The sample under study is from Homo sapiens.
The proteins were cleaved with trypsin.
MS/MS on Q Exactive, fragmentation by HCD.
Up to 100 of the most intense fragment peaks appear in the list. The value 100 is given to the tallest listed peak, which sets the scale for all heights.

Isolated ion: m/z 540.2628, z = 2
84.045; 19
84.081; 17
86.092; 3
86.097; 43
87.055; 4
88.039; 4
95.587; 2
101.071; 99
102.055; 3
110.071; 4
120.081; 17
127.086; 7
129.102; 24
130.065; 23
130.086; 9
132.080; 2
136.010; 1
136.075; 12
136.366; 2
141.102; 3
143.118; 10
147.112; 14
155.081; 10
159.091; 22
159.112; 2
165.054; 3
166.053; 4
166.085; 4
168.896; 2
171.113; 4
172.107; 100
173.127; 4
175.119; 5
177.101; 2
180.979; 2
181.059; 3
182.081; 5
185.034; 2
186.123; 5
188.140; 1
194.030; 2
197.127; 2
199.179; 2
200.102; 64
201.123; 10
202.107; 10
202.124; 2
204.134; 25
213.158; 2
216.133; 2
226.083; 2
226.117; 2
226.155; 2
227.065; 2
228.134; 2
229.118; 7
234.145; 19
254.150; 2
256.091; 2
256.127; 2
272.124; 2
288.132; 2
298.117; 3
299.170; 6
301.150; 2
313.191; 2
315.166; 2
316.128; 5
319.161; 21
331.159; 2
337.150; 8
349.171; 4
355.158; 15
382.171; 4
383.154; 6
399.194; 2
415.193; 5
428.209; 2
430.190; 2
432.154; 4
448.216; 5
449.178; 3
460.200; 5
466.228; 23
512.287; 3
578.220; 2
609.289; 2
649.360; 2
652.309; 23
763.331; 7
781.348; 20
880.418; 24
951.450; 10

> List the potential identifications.
[Carbamidomethyl]-AAVEWFDGK
Confidence: probable, 85%

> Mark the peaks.
84.05 Imm-E-H2O; 84.08 Imm-K-NH3; 88.04 Imm-D; 101.07 a(1)+; 102.06 Imm-E; 120.08 Imm-F; 129.10 y(1)-H2O+; 130.09 y(1)-NH3+; 143.12 int(AV-CO); 147.11 y(1)+; 159.09 Imm-W; 171.11 int(AV); 172.11 a(2)+; 186.12 y(2)-H2O+; 200.10 b(2)+; 201.12 int(VE-CO); 202.12 int(VE-CO) isotope; 204.13 y(2)+; 229.12 int(VE); 288.13 int(EW-CO); 298.12 int(EW-H2O); 299.17 b(3)+; 301.15 y(3)-H2O+; 316.13 int(EW); 319.16 y(3)+; 382.17 y(6)-H2O++; 415.19 int(VEW); 428.21 b(4)+; 448.22 y(4)-H2O+; 449.18 int(WFD); 466.23 y(4)+; 578.22 int(EWFD); 652.31 y(5)+; 763.33 y(6)-H2O+; 781.35 y(6)+; 880.42 y(7)+; 951.45 y(8)+

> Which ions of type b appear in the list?
b2, b3 and b4.

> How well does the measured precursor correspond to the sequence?
Using the theoretical m/z of 540.2615, one obtains an error of +2.5 ppm.

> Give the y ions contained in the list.
y1, y2, y3, y4, y5, y6, y7 and y8.

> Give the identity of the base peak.
The identity of the m/z 172.107 peak is a(2)+: the first 2 residues (AA), charge 1+, minus CO.